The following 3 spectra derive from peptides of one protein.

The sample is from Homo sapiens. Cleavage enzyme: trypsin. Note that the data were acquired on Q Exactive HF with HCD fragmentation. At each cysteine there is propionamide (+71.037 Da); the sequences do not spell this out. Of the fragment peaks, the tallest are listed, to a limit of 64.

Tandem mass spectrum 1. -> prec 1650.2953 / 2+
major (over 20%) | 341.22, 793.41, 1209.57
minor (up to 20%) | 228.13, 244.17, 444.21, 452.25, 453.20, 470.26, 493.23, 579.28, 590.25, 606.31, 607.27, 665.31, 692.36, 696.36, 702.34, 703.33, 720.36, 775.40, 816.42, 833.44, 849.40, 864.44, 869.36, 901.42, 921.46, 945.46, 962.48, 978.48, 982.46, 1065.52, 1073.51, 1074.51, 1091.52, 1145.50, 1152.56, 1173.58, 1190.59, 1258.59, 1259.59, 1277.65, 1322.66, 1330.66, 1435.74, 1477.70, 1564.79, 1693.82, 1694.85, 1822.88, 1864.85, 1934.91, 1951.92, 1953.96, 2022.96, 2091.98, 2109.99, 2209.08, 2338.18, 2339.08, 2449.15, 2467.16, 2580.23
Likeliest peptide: NITDYLIEEVSAEEEELLGSSGGAPPEEPPK
Assignment confidence: confident, 99%
Ions assigned:
| m/z | ion |
|---|---|
| 244.17 | y2 |
| 341.22 | y3 |
| 470.26 | y4 |
| 696.36 | y6 |
| 793.41 | y7 |
| 864.44 | y8 |
| 921.46 | y9 |
| 978.48 | y10 |
| 1065.52 | y11 |
| 1152.56 | y12 |
| 1209.57 | y13 |
| 1322.66 | y14 |
| 1435.74 | y15 |
| 1564.79 | y16 |
| 1693.82 | y17 |
| 1822.88 | y18 |
| 1951.92 | y19 |
| 2022.96 | y20 |
| 2109.99 | y21 |
| 2209.08 | y22 |
| 2467.16 | y24 |
| 2580.23 | y25 |
| 228.13 | b2 |
| 444.21 | b4 |
| 607.27 | b5 |
| 720.36 | b6 |
| 833.44 | b7 |
| 962.48 | b8 |
| 1091.52 | b9 |
| 1190.59 | b10 |
| 1277.65 | b11 |
| 1477.70 | b13 |
| 1864.85 | b16 |
| 452.25 | y4-H2O |
| 775.40 | y7-H2O |
| 1934.91 | y19-NH3 |
| 2091.98 | y21-H2O |
| 2449.15 | y24-H2O |
| 590.25 | b5-NH3 |
| 702.34 | b6-H2O |
| 703.33 | b6-NH3 |
| 816.42 | b7-NH3 |
| 945.46 | b8-NH3 |
| 1073.51 | b9-H2O |
| 1074.51 | b9-NH3 |
| 1173.58 | b10-NH3 |
| 1330.66 | b12-H2O |
| 579.28 | a5 |
| 692.36 | a6 |
| 453.20 | internal PPEE |
| 493.23 | internal ITDY |

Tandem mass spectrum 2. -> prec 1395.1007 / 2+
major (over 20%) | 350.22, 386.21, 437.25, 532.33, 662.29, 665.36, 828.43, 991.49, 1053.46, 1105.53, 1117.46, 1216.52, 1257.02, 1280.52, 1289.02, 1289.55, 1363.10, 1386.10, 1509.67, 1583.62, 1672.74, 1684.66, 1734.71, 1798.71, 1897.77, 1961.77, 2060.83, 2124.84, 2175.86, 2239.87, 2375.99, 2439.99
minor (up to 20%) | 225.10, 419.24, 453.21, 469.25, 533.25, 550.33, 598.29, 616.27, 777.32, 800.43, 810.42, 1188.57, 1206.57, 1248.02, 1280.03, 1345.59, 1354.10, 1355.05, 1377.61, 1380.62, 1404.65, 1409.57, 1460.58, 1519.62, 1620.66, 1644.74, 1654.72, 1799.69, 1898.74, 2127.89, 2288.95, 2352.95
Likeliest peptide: IVHSLDYYNTCEYPNEDEM[+15.9949]PNR
Assignment confidence: confident, 99%
Ions assigned:
| m/z | ion |
|---|---|
| 386.21 | y3 |
| 533.25 | y4 |
| 662.29 | y5 |
| 777.32 | y6 |
| 1117.46 | y9 |
| 1280.52 | y10 |
| 1409.57 | y11 |
| 1583.62 | y12 |
| 1684.66 | y13 |
| 1798.71 | y14 |
| 1961.77 | y15 |
| 2124.84 | y16 |
| 2239.87 | y17 |
| 2352.95 | y18 |
| 2439.99 | y19 |
| 1289.02 | y20^2+ |
| 350.22 | b3 |
| 437.25 | b4 |
| 550.33 | b5 |
| 665.36 | b6 |
| 828.43 | b7 |
| 991.49 | b8 |
| 1105.53 | b9 |
| 1206.57 | b10 |
| 1380.62 | b11 |
| 1509.67 | b12 |
| 1672.74 | b13 |
| 2127.89 | b17 |
| 469.25 | y4-CH4SO |
| 598.29 | y5-CH4SO |
| 1053.46 | y9-CH4SO |
| 1216.52 | y10-CH4SO |
| 1519.62 | y12-CH4SO |
| 1620.66 | y13-CH4SO |
| 1734.71 | y14-CH4SO |
| 1897.77 | y15-CH4SO |
| 2060.83 | y16-CH4SO |
| 2175.86 | y17-CH4SO |
| 2288.95 | y18-CH4SO |
| 1257.02 | y20-CH4SO^2+ |
| 419.24 | b4-H2O |
| 532.33 | b5-H2O |
| 810.42 | b7-H2O |
| 1188.57 | b10-H2O |
| 1654.72 | b13-H2O |
| 800.43 | a7 |
| 1644.74 | a13 |
| 1363.10 | p-CH4SO^2+ |
| 1386.10 | p-H2O^2+ |
| 225.10 | internal HS |
| 453.21 | internal HSLD |

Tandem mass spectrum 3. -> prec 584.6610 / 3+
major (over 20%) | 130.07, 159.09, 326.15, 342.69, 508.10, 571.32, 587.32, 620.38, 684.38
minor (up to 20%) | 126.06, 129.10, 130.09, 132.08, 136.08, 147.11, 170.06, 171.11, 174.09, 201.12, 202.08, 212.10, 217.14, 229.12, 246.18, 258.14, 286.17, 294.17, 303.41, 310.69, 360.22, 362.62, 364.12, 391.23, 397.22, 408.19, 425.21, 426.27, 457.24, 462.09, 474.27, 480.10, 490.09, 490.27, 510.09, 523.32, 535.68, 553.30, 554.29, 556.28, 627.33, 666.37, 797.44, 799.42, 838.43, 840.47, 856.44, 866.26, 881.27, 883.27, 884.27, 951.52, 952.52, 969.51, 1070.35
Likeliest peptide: LGSIAEIDLGVPPPVM[+15.9949]K
Assignment confidence: confident, 99%
Ions assigned:
| m/z | ion |
|---|---|
| 147.11 | y1 |
| 490.27 | y4 |
| 587.32 | y5 |
| 294.17 | y5^2+ |
| 684.38 | y6 |
| 342.69 | y6^2+ |
| 840.47 | y8 |
| 171.11 | b2 |
| 258.14 | b3 |
| 799.42 | b8 |
| 969.51 | b10 |
| 129.10 | y1-H2O |
| 130.09 | y1-NH3 |
| 426.27 | y4-CH4SO |
| 523.32 | y5-CH4SO |
| 620.38 | y6-CH4SO |
| 310.69 | y6-CH4SO^2+ |
| 553.30 | b6-H2O |
| 951.52 | b10-H2O |
| 201.12 | internal SI |
| 229.12 | internal ID |
| 391.23 | internal VPPP |
| 952.52 | b10-H2O iso1 |

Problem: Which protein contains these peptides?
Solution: Serrate RNA effector molecule homolog (SRRT, Q9BXP5).

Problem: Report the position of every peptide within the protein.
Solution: LGSIAEIDLGVPPPVMK (134-150), NITDYLIEEVSAEEEELLGSSGGAPPEEPPK (560-590), IVHSLDYYNTCEYPNEDEMPNR (618-639).

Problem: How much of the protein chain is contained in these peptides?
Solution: 70 of 876 residues covered (8%).